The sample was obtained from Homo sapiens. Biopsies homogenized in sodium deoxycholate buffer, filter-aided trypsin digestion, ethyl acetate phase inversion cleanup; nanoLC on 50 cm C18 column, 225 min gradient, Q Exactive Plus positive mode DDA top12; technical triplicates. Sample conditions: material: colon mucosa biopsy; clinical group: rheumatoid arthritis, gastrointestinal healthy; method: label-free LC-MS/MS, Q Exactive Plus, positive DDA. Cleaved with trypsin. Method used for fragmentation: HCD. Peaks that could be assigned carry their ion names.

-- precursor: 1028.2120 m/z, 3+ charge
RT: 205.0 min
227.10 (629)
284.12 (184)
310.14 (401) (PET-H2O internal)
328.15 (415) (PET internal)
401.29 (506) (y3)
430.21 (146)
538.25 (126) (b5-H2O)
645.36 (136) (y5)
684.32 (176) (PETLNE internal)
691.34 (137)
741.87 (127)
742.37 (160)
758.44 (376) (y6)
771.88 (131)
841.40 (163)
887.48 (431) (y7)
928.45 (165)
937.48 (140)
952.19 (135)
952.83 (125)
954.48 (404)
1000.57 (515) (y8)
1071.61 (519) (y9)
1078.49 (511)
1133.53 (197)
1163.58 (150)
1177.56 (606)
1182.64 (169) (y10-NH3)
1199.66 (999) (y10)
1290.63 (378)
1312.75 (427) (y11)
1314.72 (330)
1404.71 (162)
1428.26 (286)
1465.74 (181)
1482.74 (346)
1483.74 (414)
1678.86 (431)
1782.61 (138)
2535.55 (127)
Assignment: DLPETLNELHLDHNKIQAIELEDLLR with an M+1 precursor, 75%; or DLPETLN(+0.98)ELHLDHNKIQAIELEDLLR, 10%; or DLPETLNELHLDHN(+0.98)KIQAIELEDLLR, 5%
Protein match: Biglycan (BGN, P21810)
Taxon: Homo sapiens